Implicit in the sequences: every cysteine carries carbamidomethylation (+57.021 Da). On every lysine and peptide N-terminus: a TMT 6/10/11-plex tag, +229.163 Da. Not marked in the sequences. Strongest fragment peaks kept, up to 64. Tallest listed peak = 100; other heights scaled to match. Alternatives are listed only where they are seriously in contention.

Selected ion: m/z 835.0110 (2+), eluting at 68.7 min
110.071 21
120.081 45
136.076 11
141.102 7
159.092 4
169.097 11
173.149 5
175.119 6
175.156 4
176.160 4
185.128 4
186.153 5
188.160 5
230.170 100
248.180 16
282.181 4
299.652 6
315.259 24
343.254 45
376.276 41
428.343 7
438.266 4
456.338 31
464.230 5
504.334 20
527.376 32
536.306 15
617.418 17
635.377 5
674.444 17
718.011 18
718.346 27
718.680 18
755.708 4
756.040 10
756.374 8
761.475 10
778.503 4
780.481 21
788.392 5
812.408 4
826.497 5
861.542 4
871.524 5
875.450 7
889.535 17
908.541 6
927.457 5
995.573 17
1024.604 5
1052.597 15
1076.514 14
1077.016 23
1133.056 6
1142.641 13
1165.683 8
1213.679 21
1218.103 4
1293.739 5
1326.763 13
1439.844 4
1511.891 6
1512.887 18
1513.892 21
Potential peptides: {"LIAFSQYLQK": "99%"}
PTMs: only the fixed ones | Monoisotopic mass: 1668.0016 Da | Mass error: +3.5 ppm | Intensity explained: 63% | Species: Mus musculus | Neutral mass: 1668.007 Da | Cleavage: one end was not made by the enzyme | Residues whose order the peaks leave open: none
Fragment ions: 230.17 [tag ion] | 343.25 [b1] | 120.08 [imm(F)] | 376.28 [y1] | 527.38 [b3] | 456.34 [b2] | 315.26 [a1] | 780.48 [y4] | 1213.68 [y8] | 504.33 [y2] | 889.54 [b6] | 995.57 [y6] | 674.44 [b4] | 617.42 [y3] | 1052.60 [b7] | 1326.76 [y9] | 1142.64 [y7] | 136.08 [imm(Y)] | 761.48 [b5] | 1165.68 [b8] | 428.34 [a2] | 908.54 [y5] | 1293.74 [b9] | 871.52 [b6-H2O] | 826.50 [precursor-NH3 2+] | 1024.60 [a7] | 861.54 [a6] | 185.13 [IA internal]

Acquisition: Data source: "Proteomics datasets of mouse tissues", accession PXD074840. Source species: Mus musculus. Recorded for this sample: strain: C57BL/6N; sex: male and female mixed in TMT set. Protein digestion was performed with trypsin. The mass spectrometer used was Orbitrap Exploris 240, with HCD as the fragmentation method.